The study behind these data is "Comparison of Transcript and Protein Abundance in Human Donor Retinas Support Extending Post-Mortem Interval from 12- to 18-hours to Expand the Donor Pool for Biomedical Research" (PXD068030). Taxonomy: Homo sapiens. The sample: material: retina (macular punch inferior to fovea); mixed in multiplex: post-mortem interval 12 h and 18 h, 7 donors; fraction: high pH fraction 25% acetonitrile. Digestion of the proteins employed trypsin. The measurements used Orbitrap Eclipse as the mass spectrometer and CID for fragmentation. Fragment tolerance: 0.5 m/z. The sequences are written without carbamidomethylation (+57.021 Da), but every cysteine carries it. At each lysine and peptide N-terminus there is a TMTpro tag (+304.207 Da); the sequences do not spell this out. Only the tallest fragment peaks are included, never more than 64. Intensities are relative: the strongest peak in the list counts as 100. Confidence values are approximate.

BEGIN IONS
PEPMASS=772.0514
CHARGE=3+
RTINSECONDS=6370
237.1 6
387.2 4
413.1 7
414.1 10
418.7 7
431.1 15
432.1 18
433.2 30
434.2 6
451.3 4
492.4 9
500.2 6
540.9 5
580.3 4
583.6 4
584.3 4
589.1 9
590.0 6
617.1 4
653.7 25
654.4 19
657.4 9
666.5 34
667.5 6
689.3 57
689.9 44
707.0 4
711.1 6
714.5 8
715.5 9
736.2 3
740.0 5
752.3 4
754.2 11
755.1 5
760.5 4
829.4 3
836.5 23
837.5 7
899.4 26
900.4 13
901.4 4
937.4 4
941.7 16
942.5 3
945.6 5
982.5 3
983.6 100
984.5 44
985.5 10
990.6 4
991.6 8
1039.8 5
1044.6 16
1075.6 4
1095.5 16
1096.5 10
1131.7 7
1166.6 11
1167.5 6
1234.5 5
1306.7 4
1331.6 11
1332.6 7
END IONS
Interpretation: AVDVFFPPEAQNDFPVAM(+15.99)
How sure: fairly confident
Not ruled out: n/a
Modifications: oxidation on M18
Calculated monoisotopic mass: 2313.1312 Da
Bond coverage: 8 of 17
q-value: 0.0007
Observed mass: 2313.132 Da
Residues whose order the peaks leave open: A1-F5, P8-E9, Q11-D13, P15-V16, A17-M18
Interpreted peaks: y2 = 237.1, y4 = 433.2, y5 = 580.3, y8 = 937.4, y11 = 1234.5, y12 = 1331.6, b5 = 836.5, b6 = 983.6, b6++ = 492.4, b9 = 1306.7, b9++ = 653.7, b14++ = 941.7, b16++ = 1039.8, y12-H2O++ = 657.4, b10++ or b4 = 689.3, y4 isotope = 434.2, b5 isotope = 837.5, b6 isotope = 984.5, y12 isotope = 1332.6